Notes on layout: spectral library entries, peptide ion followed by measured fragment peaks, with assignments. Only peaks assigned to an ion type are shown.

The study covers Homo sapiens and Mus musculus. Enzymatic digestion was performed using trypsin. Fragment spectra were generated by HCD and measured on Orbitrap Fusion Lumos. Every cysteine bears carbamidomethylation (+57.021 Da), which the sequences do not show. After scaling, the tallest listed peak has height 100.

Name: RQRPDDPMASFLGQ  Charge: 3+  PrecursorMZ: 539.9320
147.077	36	y1
186.088	5	y2-H2O
187.072	38	y2-NH3
204.098	56	y2
207.113	2	int SF-CO
229.101	1	int PM
235.108	1	int SF
300.138	3	int PMA
317.183	6	y3
327.178	8	b5²⁺
375.687	2	b6-H2O²⁺
384.692	48	b6²⁺
387.170	3	int PMAS
441.269	2	b3
498.739	5	b8²⁺
533.928	3	parent-H2O³⁺
534.256	9	b9²⁺
568.767	17	b10-H2O²⁺
577.773	37	b10²⁺
642.302	15	b11-H2O²⁺
647.323	4	int PMASFL
651.307	100	b11²⁺
653.349	11	b5
698.844	2	b12-H2O²⁺
699.340	2	b12-NH3²⁺
707.849	62	b12²⁺
727.355	2	b13-H2O²⁺
727.853	2	b13-NH3²⁺
736.359	53	b13²⁺
750.365	6	b6-H2O
751.353	6	b6-NH3
768.375	30	b6
1137.514	2	b10-NH3
1284.579	1	b11-NH3
1301.602	2	b11
Confidence: very high, 99%

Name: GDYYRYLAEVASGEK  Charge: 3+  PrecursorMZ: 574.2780
143.117	5	int VA-CO
145.060	9	a2
147.112	20	y1
171.112	4	int VA
173.055	12	b2
173.092	6	int AE-CO
201.086	14	int AE
201.123	7	int EV-CO
229.118	4	int EV
246.126	5	y5²⁺
249.159	10	int YL-CO
258.144	5	y2-H2O
276.155	7	y2
277.155	5	int YL
300.155	5	int AEV
333.177	20	y3
336.118	5	b3
345.139	6	int ASGE
420.209	50	y4
466.218	5	b7²⁺
473.236	7	y5-H2O
483.236	7	int YYR
491.246	100	y5
501.739	8	b8²⁺
590.315	73	y6
596.317	5	int YRYL
655.283	22	b5
684.349	10	y12-H2O²⁺
693.357	48	y12²⁺
701.347	15	y7-H2O
719.357	64	y7
766.380	7	y13-NH3²⁺
766.885	8	y13-NH3²⁺ M+1
772.381	5	y8-H2O
774.888	52	y13²⁺
775.390	54	y13²⁺ M+1
790.394	78	y8
818.348	33	b6
903.441	6	a7
931.431	33	b7
974.476	6	a8
1002.468	33	b8
1131.511	50	b9
Confidence: very high, 99%